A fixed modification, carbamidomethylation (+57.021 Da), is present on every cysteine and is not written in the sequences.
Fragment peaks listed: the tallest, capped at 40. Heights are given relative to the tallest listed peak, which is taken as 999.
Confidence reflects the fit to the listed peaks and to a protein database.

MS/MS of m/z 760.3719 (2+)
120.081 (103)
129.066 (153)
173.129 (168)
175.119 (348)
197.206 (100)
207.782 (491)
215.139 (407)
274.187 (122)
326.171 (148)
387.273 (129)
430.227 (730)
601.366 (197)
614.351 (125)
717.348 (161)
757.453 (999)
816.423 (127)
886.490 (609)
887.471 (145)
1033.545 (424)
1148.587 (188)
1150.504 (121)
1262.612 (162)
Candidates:
#1 GAENDFEGVVDLVR [very high, 99%]
Modifications: none | Chemical formula: C65H102N18O24 | Calculated monoisotopic mass: 1518.7314 Da | Error: -1.4 ppm | Protein: Elongation factor G (fusA, A0A9R0NRC4) | Position in protein: 169-182 | Organism: Amycolatopsis mediterranei | Order not fixed by the main ion series: G1-A2, E3-N4, D5-F6, G8-V9, V10-D11
Identified fragments:
120.081 (103) <imm F>
129.066 (153) <b2>
173.129 (168) <n/a>
175.119 (348) <y1>
197.206 (100) <n/a>
207.782 (491) <n/a>
215.139 (407) <n/a>
274.187 (122) <y2>
326.171 (148) <n/a>
387.273 (129) <y3>
430.227 (730) <n/a>
601.366 (197) <y5>
614.351 (125) <n/a>
717.348 (161) <n/a>
757.453 (999) <y7>
816.423 (127) <n/a>
886.490 (609) <y8>
887.471 (145) <n/a>
1033.545 (424) <n/a>
1148.587 (188) <y10>
1150.504 (121) <n/a>
1262.612 (162) <n/a>

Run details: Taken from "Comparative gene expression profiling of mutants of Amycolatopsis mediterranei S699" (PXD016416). Sample: Amycolatopsis mediterranei S699. The sample: material: cells. Digestion of the proteins employed trypsin. Spectra from Q Exactive.